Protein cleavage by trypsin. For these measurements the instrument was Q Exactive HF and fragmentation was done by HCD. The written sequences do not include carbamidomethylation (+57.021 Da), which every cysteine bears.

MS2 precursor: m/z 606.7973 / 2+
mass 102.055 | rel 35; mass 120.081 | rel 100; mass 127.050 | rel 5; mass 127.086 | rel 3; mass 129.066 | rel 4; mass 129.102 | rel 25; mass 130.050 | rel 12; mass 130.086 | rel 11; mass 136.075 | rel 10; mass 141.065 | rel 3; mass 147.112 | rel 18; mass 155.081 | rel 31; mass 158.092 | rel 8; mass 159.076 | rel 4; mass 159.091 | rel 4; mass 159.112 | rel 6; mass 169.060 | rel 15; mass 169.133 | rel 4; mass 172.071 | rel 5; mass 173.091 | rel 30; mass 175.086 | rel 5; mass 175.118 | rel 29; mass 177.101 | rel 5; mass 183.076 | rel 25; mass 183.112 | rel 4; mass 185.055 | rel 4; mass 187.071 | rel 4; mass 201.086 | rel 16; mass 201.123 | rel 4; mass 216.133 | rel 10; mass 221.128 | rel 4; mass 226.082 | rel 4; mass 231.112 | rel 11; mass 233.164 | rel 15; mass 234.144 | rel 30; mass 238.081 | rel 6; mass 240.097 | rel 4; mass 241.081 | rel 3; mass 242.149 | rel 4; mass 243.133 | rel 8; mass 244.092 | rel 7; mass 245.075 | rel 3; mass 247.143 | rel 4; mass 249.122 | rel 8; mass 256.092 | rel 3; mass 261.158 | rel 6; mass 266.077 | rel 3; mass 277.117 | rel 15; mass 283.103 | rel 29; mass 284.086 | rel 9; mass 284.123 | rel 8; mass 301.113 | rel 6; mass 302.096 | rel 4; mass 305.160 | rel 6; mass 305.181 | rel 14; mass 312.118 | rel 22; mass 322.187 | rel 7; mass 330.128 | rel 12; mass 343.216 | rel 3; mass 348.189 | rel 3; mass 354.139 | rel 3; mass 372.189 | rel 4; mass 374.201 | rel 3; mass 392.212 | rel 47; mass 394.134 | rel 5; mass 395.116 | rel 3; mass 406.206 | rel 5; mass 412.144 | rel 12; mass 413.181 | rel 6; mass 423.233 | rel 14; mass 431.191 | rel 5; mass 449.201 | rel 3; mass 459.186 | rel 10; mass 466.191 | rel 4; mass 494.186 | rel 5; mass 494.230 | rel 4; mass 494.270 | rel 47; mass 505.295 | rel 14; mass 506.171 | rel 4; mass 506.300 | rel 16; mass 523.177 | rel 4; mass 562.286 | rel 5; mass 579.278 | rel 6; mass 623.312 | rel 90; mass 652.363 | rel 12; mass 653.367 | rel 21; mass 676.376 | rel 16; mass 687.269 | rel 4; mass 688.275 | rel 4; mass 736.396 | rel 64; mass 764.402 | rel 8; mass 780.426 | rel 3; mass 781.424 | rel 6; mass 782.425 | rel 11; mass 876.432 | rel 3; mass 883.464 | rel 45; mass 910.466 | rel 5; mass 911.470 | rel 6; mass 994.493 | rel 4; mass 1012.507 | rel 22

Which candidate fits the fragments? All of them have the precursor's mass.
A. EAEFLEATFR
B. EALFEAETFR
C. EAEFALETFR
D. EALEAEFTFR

Option A. The counts of b and y ions that match are 10 for A, 6 for B, 8 for C and 5 for D.

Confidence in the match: 99%
Annotation: F immonium = 120.081 | y5 = 623.312 | y6 = 736.396 | y4 = 494.270 | y7 = 883.464 | a1 = 102.055 | a2 = 173.091 | y1 = 175.118 | b2-H2O = 183.076 | y8 = 1012.507 | b3-H2O = 312.118 | b2 = 201.086 | int EF = 277.117 | int FL-CO = 233.164 | y3 = 423.233 | b3 = 330.128 | int TF-H2O = 231.112 | b4-H2O = 459.186 | int TF = 249.122 | y1-NH3 = 158.092 | int LE = 243.133 | y2 = 322.187 | y2-NH3 = 305.160 | int FL = 261.158 | y3-NH3 = 406.206 | y8-H2O = 994.493 | int TF-CO = 221.128 | int EATF = 449.201